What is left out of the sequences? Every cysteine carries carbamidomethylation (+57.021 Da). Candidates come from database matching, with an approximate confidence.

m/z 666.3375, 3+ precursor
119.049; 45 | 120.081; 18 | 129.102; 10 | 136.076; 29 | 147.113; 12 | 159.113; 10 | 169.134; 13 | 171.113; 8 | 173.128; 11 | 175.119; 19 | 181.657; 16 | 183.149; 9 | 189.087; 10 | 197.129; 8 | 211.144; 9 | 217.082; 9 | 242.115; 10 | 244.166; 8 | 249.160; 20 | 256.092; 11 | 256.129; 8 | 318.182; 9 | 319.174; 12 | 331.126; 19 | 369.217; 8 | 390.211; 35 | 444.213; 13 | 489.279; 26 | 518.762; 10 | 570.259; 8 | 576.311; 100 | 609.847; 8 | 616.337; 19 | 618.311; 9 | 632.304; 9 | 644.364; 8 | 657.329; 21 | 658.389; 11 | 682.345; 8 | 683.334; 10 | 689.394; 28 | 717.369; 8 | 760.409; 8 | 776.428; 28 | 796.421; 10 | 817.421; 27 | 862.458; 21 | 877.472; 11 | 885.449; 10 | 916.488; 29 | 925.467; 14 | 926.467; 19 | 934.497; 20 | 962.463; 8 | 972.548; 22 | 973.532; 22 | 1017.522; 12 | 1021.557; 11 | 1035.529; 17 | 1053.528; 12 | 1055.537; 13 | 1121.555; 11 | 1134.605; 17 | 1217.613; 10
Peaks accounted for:
ion	m/z
immonium Y	136.08
internal GL	171.11
y1+	175.12
a2+	189.09
b2+	217.08
b3-H2O+	256.09
y3+	319.17
b4+	331.13
y4+	390.21
b5+	444.21
y5+	489.28
y6+	576.31
y7+	689.39
y8+	776.43
y18++	862.46
y9+	877.47
y10-H2O+	916.49
y10+	934.50
b10+	962.46
y11-H2O+	1017.52
y11+	1035.53
Candidates, best first:
#1 DTGGLQGYGLTGTSISVASGR (0.99)
PTMs: none
Elemental formula: C83H137N25O32
Theoretical neutral mass: 1995.9861 Da
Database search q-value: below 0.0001
Measured neutral mass: 1995.991 Da

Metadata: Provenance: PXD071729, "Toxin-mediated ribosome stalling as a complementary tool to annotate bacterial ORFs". Biological source: Mycobacterium tuberculosis H37Rv. The digest was prepared with trypsin. Instrument of acquisition: Orbitrap Eclipse.